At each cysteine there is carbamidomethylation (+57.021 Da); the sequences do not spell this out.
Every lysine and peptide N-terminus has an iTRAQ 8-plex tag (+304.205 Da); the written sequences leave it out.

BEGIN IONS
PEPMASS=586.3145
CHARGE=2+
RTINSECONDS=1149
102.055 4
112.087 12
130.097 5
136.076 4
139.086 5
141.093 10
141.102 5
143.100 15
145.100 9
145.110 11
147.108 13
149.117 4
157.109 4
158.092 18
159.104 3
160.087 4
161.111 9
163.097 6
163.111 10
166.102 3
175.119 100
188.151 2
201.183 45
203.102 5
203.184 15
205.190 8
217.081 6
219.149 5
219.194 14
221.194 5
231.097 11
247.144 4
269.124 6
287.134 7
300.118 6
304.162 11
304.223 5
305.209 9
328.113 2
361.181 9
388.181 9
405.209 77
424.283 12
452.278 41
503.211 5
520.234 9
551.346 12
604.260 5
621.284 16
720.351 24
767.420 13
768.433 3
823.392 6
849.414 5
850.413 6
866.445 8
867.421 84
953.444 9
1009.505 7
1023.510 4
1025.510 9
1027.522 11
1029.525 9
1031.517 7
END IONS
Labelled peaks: y1 175.119, y3 405.209, b1 452.278, y6 720.351, y1-NH3 158.092, y5 621.284, b4 767.420, a1 424.283, imm R-NH3 112.087, b2 551.346, y2 304.162, internal TE 231.097, y4 520.234, y3-NH3 388.181, y2-NH3 287.134, internal TD 217.081, y4-NH3 503.211, y5-NH3 604.260, internal TE-CO 203.102, imm E 102.055, y1-H2O 157.109
Putative peptide: FVTDTER
Match confidence: secure, 99%
Modified residues: only the fixed ones | Molecular formula: C44[13C]7H82N13[15N]O17 | Monoisotopic mass: 1170.6188 Da | Error: -3.7 ppm | Bond coverage: 6 of 6 | From protein: Chaperonin GroEL (groEL1, B0JUI2) | Location: 203-209 | Organism: Microcystis aeruginosa | Peptide ends: one end was not made by the enzyme | Residues the ladder does not order: none

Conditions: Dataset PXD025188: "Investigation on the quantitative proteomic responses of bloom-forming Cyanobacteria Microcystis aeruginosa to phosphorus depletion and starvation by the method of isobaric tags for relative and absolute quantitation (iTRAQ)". Species sampled: Microcystis aeruginosa. The sample: strain: FACHB-905; material: cells; medium: BG-11 with varied phosphorus; time: 7 days; mixed conditions: phosphorus 5.4 mg/L (2 replicates), 0.054 mg/L (3 replicates), 0 mg/L (3 replicates); fraction: SCX fraction 6. The digest was prepared with trypsin. Data were collected with HCD fragmentation on Q Exactive HF.